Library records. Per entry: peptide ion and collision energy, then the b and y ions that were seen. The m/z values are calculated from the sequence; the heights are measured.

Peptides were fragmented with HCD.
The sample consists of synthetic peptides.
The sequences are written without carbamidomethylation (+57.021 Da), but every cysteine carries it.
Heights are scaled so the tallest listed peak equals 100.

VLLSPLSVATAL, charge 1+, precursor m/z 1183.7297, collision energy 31
213.160 81 b2
326.244 74 b3
413.276 100 b4
510.329 73 b5
623.413 38 b6
674.408 22 y7
710.445 42 b7
771.461 84 y8
809.513 39 b8
880.550 21 b9
1052.635 23 b11

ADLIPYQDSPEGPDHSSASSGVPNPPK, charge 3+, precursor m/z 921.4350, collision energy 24
187.071 1 b2
244.166 1 y2
300.155 51 b3
341.218 7 y3
413.239 13 b4
455.261 1 y4
510.292 1 b5
552.314 7 y5
632.818 1 y13++
651.382 1 y6
708.404 1 y7
738.857 1 y15++
767.368 2 y16++
795.436 1 y8
801.414 1 b7
831.890 1 y17++
880.416 5 y18++
882.468 1 y9
916.441 1 b8
923.932 7 y19++
953.505 1 y10
981.445 5 y20++
984.435 1 b19++
1003.473 1 b9
1040.537 1 y11
1045.475 5 y21++
1127.006 3 y22++
1175.533 100 y23++
1229.568 1 b11
1232.075 2 y24++
1264.628 1 y13
1476.708 1 y15
1533.729 1 y16
1759.825 1 y18
1846.857 1 y19

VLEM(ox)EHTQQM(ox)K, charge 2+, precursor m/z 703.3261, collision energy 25
213.160 46 b2
294.148 69 y2
342.202 40 b3
489.238 35 b4
532.729 79 y8++
550.265 36 y4
556.756 46 b9++
597.250 100 y9++
630.273 34 b10++
651.313 72 y5
653.792 70 y10++
755.339 58 b6
788.372 41 y6
856.387 48 b7
984.445 49 b8

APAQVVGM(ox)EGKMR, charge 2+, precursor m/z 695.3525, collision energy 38
169.097 91 b2
175.119 85 y1
240.134 45 b3
368.193 39 b4
467.261 32 b5
491.276 31 y4
824.375 38 y7
923.444 100 y8
1022.512 30 y9

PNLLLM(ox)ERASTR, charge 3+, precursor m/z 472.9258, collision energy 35
175.119 40 y1
212.103 88 b2
276.167 2 y2
295.672 13 y5++
325.187 23 b3
360.193 9 y6++
363.199 4 y3
433.711 16 y7++
434.236 10 y4
438.271 3 b4
490.253 78 y8++
546.795 55 y9++
590.337 5 y5
603.337 70 y10++
660.359 100 y11++
719.379 3 y6

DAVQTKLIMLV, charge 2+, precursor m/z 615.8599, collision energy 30
118.086 24 y1
187.071 37 b2
231.170 90 y2
286.140 31 b3
362.211 16 y3
378.716 4 b7++
414.198 9 b4
435.258 14 b8++
473.294 2 y8++
475.295 2 y4
500.778 17 b9++
515.246 15 b5
522.828 3 y9++
557.320 3 b10++
643.341 8 b6
716.474 9 y6
756.425 39 b7
817.522 26 y7
869.509 84 b8
945.580 27 y8
1000.550 100 b9
1044.649 4 y9
1113.634 15 b10

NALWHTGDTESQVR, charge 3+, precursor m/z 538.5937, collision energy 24
175.119 8 y1
186.087 28 b2
245.143 5 y4++
274.187 4 y2
299.171 14 b3
360.188 5 y6++
402.246 6 y3
448.206 8 b8++
489.278 34 y4
563.252 1 b10++
565.265 24 y10++
618.321 10 y5
658.305 57 y11++
714.847 100 y12++
719.368 29 y6
750.365 22 y13++
891.417 8 y8
895.406 3 b8
992.464 11 y9
996.453 1 b9
1129.523 2 y10